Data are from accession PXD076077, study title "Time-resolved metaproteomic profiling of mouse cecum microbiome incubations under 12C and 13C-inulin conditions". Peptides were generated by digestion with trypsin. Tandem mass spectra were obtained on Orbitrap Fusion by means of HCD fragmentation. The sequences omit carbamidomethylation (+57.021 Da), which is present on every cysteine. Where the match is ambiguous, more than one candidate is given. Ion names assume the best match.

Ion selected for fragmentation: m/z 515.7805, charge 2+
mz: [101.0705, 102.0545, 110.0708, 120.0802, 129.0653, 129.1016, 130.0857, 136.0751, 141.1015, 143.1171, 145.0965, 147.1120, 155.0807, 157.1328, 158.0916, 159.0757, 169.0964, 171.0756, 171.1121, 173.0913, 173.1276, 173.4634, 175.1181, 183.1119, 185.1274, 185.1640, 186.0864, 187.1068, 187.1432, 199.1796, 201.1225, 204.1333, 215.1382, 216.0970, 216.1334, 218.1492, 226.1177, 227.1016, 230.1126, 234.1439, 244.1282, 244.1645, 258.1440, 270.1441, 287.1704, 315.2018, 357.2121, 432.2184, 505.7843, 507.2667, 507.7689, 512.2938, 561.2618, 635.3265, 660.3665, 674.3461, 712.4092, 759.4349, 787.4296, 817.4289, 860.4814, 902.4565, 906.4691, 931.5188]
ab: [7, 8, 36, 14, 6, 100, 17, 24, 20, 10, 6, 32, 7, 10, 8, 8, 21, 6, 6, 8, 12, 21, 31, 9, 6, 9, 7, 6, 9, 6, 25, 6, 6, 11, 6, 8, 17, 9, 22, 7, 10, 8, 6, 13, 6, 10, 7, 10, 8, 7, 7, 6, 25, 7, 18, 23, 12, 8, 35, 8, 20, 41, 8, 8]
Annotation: 175.1181 [y1 +R], 432.2184 [y3 +QE], 561.2618 [y4 +E], 674.3461 [y5 +I], 787.4296 [y6 +L], 902.4565 [y7 +D], 244.1282 [b2 +KD], 357.2121 [b3 +L], 158.0916 [y1-NH3], 226.1177 [b2-H2O], 227.1016 [b2-NH3], 216.1334 [a2], 507.2667 [precursor-NH3++], 101.0705 [imm(Q)], 102.0545 [imm(E)], 507.7689 [precursor-NH3++ 13C]
Candidate: KDLIEQER
Assignment confidence: 99%
Mods: none
Elemental formula: C43H75N13O16
Calculated monoisotopic mass: 1029.5455 Da
Error: +0.9 ppm
Matched intensity: 28%
Bond coverage: 6 of 7
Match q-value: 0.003
Measured neutral mass: 1029.546 Da